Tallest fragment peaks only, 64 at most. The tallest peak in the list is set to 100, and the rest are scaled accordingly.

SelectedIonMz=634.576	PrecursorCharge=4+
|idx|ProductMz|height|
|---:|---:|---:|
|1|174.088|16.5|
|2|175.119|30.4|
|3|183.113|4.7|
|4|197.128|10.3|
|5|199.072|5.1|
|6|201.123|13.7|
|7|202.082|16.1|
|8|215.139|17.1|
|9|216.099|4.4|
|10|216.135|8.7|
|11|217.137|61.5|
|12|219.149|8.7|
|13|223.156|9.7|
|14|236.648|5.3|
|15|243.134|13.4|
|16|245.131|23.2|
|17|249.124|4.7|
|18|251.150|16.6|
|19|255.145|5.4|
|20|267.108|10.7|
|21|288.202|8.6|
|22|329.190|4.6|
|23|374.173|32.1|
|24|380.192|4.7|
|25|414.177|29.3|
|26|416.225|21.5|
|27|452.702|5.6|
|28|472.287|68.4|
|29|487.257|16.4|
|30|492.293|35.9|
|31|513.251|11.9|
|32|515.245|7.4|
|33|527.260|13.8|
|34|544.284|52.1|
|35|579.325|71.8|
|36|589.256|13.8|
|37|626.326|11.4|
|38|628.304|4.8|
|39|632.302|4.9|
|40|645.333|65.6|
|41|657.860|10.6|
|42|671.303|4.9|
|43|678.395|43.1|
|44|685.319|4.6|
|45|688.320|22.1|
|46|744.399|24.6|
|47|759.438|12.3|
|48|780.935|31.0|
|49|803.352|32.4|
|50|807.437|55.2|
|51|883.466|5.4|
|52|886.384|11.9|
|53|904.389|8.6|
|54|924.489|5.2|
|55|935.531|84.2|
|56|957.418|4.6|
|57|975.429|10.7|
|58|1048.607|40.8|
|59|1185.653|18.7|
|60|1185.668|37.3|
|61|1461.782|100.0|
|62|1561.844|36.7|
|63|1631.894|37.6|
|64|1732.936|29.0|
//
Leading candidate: NSSKGDVDTAVFEHLKEVSGFLR (confidence 99%)
PTMs: none | Theoretical neutral mass: 2534.2765 Da | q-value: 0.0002 | Order taken from the database: N1-S2, S3-D6, G20-F21
Assignments: y1 (175.12), y2 (288.20), y4 (492.29), y5 (579.33), y6 (678.40), y7 (807.44), y8 (935.53), y9 (1048.61), y10 (1185.67), y11 2+ (657.86), y12 (1461.78), y13 2+ (780.94), y14 (1631.89), y15 (1732.94), y16 2+ (924.49), b2 (202.08), b6 (589.26), b7 (688.32), b8 (803.35), b9 (904.39), b9 2+ (452.70), b10 (975.43), b7-NH3 (671.30), b9-H2O (886.38), b10-H2O (957.42), a2 (174.09), internal SK (216.14), internal HL-CO (223.16), internal HL (251.15), internal EH (267.11), internal EHL (380.19), internal FEH (414.18), internal FEHL (527.26)

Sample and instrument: The biological material was derived from Verticillium dahliae JR2. The study examines how the transcription factor Vta3 of the tomato wilt fungus Verticillium dahliae controls virulence genes and the regulator Mtf1. For proteomics, GFP-Trap pull-downs from the wild type, a free-GFP strain and a Vta3-GFP strain tested whether Mtf1 co-purifies with Vta3. Experimental condition: strain: JR2; material: mycelium; medium: potato dextrose medium; time: 5 days growth; extract: GFP-Trap pull-down eluate. Digest: trypsin. These spectra were measured on Q Exactive HF. Fragment m/z values are singly charged equivalents where a charge could be assigned, and as recorded otherwise.